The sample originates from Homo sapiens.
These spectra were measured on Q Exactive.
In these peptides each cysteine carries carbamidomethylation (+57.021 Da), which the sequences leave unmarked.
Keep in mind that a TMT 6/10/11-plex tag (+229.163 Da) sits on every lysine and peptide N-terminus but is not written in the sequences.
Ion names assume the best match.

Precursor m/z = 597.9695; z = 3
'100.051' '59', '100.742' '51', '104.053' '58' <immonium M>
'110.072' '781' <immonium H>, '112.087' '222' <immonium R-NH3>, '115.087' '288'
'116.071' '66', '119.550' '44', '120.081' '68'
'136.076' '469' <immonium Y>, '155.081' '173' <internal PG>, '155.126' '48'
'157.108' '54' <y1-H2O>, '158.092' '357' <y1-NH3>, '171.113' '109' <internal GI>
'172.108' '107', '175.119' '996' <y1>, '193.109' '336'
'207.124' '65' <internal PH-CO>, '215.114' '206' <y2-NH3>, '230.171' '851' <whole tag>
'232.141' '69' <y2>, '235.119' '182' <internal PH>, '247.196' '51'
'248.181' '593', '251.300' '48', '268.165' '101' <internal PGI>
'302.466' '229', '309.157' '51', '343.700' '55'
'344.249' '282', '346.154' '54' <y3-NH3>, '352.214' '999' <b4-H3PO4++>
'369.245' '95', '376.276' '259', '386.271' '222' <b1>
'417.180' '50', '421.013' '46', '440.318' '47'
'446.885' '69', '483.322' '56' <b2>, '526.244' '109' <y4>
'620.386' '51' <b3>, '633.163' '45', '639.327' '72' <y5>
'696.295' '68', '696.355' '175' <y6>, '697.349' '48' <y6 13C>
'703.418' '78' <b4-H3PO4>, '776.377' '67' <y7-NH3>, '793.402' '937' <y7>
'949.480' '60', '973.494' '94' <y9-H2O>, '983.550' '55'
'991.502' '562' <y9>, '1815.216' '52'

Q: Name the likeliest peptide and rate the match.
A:
1. RPHT[Phospho]PTPGIYMGR, confident, 99%

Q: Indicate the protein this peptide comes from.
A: Transformer-2 protein homolog beta (TRA2B, P62995), residues 198 to 210.

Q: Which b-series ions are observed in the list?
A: b1, b2 and b3.

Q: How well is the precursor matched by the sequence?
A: Against the calculated m/z of 597.9691, the error is +0.7 ppm.